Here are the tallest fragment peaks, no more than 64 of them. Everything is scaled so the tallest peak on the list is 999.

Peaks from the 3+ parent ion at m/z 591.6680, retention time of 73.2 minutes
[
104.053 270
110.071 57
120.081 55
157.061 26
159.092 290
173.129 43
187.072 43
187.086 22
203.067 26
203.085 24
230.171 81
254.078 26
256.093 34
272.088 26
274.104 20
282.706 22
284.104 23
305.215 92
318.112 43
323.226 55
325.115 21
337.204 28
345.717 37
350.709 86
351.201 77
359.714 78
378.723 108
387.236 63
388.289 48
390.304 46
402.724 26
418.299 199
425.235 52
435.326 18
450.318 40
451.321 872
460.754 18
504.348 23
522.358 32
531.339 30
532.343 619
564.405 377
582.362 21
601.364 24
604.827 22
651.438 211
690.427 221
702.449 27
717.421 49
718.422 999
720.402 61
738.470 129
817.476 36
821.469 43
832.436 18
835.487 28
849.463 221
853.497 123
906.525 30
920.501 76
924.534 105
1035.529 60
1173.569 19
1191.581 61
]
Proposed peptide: [TMTpro]-INWMADSSLK[TMTpro]
How sure: 99%
Alternative assignments: none
Modifications: a TMTpro tag on the N-terminus and a TMTpro tag on K10 | Precursor error: +1.9 ppm | Share of listed intensity explained: 79% | From protein: Malonyl-CoA decarboxylase, mitochondrial (Mlycd, Q99J39) | Position in protein: 432-441 | Neutral mass: 1771.982 Da | Residues the ladder does not order: none
Ions assigned: 104.053 M immonium, 159.092 W immonium, 187.072 AD internal, 203.067 DS internal, 203.085 MA internal, 256.093 ADS-H2O internal, 274.104 ADS internal, 282.706 y2++, 305.215 tag ion, 318.112 MAD internal, 390.304 a1+, 418.299 b1+, 451.321 y1+, 504.348 a2+, 532.343 b2+, 564.405 y2+, 651.438 y3+, 690.427 a3+, 718.422 b3+, 738.470 y4+, 821.469 a4+, 832.436 b4-NH3+, 835.487 y5-H2O+, 849.463 b4+, 853.497 y5+, 906.525 y6-H2O+, 920.501 b5+, 924.534 y6+, 1035.529 b6+, 1191.581 b8-H2O+

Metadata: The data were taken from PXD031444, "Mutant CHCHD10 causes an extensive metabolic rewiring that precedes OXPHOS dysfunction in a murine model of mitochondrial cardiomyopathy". In terms of species, the sample is from Mus musculus. Digestion protease: trypsin. The peptide ions were fragmented by HCD; the mass spectrometer was Orbitrap Fusion Lumos.